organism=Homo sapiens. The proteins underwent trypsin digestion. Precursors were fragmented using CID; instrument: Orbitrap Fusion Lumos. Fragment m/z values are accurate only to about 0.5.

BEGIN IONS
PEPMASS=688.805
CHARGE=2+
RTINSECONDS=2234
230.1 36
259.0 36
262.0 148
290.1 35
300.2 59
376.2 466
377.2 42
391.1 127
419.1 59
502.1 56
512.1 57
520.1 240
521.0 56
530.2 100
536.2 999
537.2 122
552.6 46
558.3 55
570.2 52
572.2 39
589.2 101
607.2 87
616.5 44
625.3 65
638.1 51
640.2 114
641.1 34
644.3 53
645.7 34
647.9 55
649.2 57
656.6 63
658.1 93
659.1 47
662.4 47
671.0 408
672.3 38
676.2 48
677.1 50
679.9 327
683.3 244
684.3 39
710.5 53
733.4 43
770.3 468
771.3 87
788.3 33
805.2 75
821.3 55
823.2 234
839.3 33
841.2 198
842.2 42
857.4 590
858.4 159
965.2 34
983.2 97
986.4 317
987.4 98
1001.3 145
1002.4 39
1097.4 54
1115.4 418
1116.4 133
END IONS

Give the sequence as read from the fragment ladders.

Taking the precursor at m/z 688.805 with its charge of 2+, we get a neutral mass of 1375.595 Da.

From a start of water plus a proton (19.018), the y ions read from the C-terminal end:
y1 376.2: +357.2 = K(+229.16)
y2 536.2: +160.0 = C(+57.02)
y3 683.3: +147.1 = F
y4 770.3: +87.0 = S
y5 857.4: +87.1 = S
y6 986.4: +129.0 = E
y7 1115.4: +129.0 = E
Taking the last y ion from MH+ leaves 261.2 = a gap (could be C(+57.02) + T, or F + N, or M(+15.99) + N, in either order)

b ladder, read from the N-terminal end, beginning with a proton (1.007):
b2 262.0: +261.0 = a gap (could be C(+57.02) + T, or F + N, or M(+15.99) + N, in either order)
b3 391.1: +129.1 = E
b4 520.1: +129.0 = E
b5 607.2: +87.1 = S
b7 841.2: +234.0 = a gap (could be A + Y, or F + S, or H + P, or M(+15.99) + S, in either order)
b8 1001.3: +160.1 = C(+57.02)
Remaining mass between the last b ion and MH+ - H2O: 357.3 = K(+229.16)

What the steps support is [261.0]EESSFC(+57.02)K(+229.16); they leave the rest open.

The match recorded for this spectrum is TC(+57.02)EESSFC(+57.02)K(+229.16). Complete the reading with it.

- TC(+57.02): calculated 261.078, observed 261.0
Whole peptide: calculated 1375.595 Da, measured 1375.595.

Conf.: 99%
Explained peaks: 262.0: b2, 376.2: y1, 377.2: y1 isotope, 391.1: b3, 502.1: b4-H2O, 520.1: b4, 521.0: b4 isotope, 536.2: y2, 537.2: y2 isotope, 558.3: y7++, 589.2: b5-H2O, 607.2: b5, 676.2: b6-H2O, 679.9: precursor-H2O++, 683.3: y3, 684.3: y3 isotope, 770.3: y4, 771.3: y4 isotope, 823.2: b7-H2O, 839.3: y5-H2O, 841.2: b7, 842.2: b7 isotope, 857.4: y5, 858.4: y5 isotope, 983.2: b8-H2O, 986.4: y6, 987.4: y6 isotope, 1001.3: b8, 1002.4: b8 isotope, 1097.4: y7-H2O, 1115.4: y7, 1116.4: y7 isotope